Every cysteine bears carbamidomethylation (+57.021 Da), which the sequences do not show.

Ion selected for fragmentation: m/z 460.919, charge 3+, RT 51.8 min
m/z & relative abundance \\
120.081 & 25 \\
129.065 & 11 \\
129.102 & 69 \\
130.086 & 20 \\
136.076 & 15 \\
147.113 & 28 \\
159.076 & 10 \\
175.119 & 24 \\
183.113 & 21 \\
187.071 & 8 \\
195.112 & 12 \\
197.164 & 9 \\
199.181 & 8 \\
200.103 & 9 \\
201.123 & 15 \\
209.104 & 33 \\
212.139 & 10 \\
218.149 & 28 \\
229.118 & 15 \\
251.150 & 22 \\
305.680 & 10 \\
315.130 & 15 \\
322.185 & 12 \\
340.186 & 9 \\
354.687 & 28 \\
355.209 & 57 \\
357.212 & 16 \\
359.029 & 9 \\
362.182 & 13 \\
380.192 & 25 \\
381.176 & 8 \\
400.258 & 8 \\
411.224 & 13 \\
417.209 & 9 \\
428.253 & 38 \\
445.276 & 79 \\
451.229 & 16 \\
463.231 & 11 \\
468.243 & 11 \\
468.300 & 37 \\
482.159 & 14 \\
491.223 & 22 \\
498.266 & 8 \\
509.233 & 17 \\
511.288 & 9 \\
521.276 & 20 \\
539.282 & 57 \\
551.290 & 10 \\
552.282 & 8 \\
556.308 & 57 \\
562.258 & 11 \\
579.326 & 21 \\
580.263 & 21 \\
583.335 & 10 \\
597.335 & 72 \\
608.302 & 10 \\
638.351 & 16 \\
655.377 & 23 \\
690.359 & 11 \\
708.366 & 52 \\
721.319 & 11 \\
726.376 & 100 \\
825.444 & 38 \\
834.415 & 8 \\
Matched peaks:
y1+ +K	147.113
y2+ +A	218.149
y3+ +H	355.209
y5+ +EL	597.335
y6+ +Q(deam)	726.376
y7+ +V	825.444
b3+ +KLD	357.212
b4+ +A	428.253
b5+ +Q	556.308
b6+ +V	655.377
y1-H2O+	129.102
y1-NH3+	130.086
y2-NH3+	201.123
y5-H2O+	579.326
y6-H2O+	708.366
y6-H2O++	354.687
b3-NH3+	340.186
b4-NH3+	411.224
b5-NH3+	539.282
b6-NH3+	638.351
int DA-CO	159.076
int DA	187.071
int AQ	200.103
int HA	209.104
int LD	229.118
int LH	251.150
int DAQ	315.130
int LHA	322.185
int ELH-H2O	362.182
int ELH	380.192
int ELHA	451.229
int Q(deam)ELH	509.233
Peptide: KLDAQVQ(deam)ELHAK
Chance of being right: 0.99
Modified residues: deamidation on Q7
Formula: C60H101N17O20
Explained intensity: 66%
Bond coverage: 8 of 11
Taxon: Homo sapiens
Neutral mass: 1379.735 Da
Order taken from the database: K1-D3, E8-L9

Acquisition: Origin (species): Homo sapiens. Conditions of this sample: run type: fraction series; strain: HEK293; material: cells; dose: 250 µg peptide; fraction: 06. Digest: trypsin. Tandem mass spectra were obtained by HCD.